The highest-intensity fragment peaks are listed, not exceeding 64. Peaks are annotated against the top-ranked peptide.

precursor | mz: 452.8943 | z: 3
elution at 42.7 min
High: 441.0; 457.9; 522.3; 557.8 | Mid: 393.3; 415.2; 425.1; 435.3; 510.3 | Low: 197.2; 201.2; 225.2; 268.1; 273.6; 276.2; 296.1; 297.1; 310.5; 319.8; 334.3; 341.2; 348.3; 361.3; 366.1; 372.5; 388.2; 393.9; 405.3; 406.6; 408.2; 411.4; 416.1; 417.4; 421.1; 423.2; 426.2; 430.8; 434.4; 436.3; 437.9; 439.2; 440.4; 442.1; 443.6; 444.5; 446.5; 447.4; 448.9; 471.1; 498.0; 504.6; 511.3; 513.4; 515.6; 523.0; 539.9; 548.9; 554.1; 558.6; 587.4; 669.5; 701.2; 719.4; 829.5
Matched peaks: y2 = 310.5; y5++ = 319.8; y6++ = 393.3; b4 = 443.6; b4 13C = 444.5; y7++ = 457.9; y4 = 510.3; y4 13C = 511.3; y8++ = 522.3; y9++ = 557.8
Peptide matches:
  ELAEQ[Deamidated]FKAEYK | secure
Monoisotopic mass: 1355.6609 Da; Bonds covered: 7 of 10; Order not fixed by the main ion series: E1-L2, A8-E9, Y10-K11

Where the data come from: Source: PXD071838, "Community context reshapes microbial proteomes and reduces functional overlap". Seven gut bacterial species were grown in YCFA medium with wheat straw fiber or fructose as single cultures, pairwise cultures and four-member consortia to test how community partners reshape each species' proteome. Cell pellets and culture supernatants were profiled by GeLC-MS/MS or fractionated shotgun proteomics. Proteins were proteolysed with trypsin. Dissociation method: CID. Expect fragment mass errors of up to 0.5 m/z.